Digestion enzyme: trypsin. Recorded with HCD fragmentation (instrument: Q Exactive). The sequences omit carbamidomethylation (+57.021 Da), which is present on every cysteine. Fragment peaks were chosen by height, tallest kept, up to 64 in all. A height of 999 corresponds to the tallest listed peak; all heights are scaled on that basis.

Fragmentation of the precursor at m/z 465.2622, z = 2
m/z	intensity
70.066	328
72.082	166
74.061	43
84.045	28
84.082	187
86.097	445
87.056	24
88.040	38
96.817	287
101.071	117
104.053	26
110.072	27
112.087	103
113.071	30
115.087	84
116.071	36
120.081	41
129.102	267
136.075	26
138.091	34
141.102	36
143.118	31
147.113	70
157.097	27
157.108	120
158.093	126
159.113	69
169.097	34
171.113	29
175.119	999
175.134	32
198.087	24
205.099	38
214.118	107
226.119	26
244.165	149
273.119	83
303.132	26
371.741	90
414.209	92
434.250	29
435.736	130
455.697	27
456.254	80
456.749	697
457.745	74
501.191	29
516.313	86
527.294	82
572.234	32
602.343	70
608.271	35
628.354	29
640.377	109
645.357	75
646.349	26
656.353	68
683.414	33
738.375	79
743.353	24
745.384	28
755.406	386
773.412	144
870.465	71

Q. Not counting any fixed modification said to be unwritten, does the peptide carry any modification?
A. Nope.

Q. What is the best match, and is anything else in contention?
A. RQELLDR 99%

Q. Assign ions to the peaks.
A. {"175.119": "y1", "456.749": "precursor-NH3^2", "86.097": "L/I immonium", "755.406": "b6", "773.412": "y6", "158.093": "y1-NH3", "157.108": "y1-H2O", "101.071": "Q immonium", "640.377": "b5", "112.087": "R-NH3 immonium", "414.209": "b3", "516.313": "y4", "273.119": "y2-NH3", "527.294": "b4", "456.254": "precursor-H2O^2", "738.375": "b6-NH3", "645.357": "y5", "88.040": "D immonium", "84.045": "E-H2O immonium"}

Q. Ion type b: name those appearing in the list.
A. b3, b4, b5 and b6.

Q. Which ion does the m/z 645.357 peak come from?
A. m/z: 645.357 | Ion: y5 | Description: the last 5 residues (ELLDR), charge 1+

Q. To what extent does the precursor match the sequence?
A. The deviation from the calculated m/z of 465.2618 is +0.9 ppm.

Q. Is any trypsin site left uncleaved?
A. Number missed: 1, directly after R1.